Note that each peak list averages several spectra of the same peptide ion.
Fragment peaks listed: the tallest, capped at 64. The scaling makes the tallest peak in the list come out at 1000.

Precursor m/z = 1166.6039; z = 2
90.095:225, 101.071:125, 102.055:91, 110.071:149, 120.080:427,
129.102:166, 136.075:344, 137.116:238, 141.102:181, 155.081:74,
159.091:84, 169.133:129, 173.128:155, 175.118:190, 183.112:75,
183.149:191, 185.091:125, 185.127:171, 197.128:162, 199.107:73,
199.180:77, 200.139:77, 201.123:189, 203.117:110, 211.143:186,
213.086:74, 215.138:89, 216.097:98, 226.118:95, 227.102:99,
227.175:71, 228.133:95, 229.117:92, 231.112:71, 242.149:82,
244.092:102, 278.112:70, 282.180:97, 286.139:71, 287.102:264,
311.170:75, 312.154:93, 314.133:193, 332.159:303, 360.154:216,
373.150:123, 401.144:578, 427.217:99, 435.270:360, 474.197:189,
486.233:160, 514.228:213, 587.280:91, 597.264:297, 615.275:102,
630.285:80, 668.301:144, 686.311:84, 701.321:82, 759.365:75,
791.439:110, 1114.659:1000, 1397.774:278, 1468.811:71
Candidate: M(cam)FENITAAPADPILGLADLFR - weak, 55%; or (cam)-MFENITAAPADPILGLADLFR - very weak, 20%; or MFE(cam)NITAAPADPILGLADLFR - very weak, 15%
Too few site-determining ions to place the modification firmly.
From protein: Aspartate aminotransferase (aspC, P00509)
Position in protein: 1-21
Species: Escherichia coli
Marked peaks for the first candidate: [(1114.659, "y10"), (120.080, "immonium F"), (435.270, "y3"), (1397.774, "y13"), (175.118, "y1"), (791.439, "y7"), (102.055, "immonium E"), (242.149, "internal-GLA"), (311.170, "internal-AAPA"), (1468.811, "y14")]

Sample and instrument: The analysed material came from Escherichia coli. Frag. method: HCD.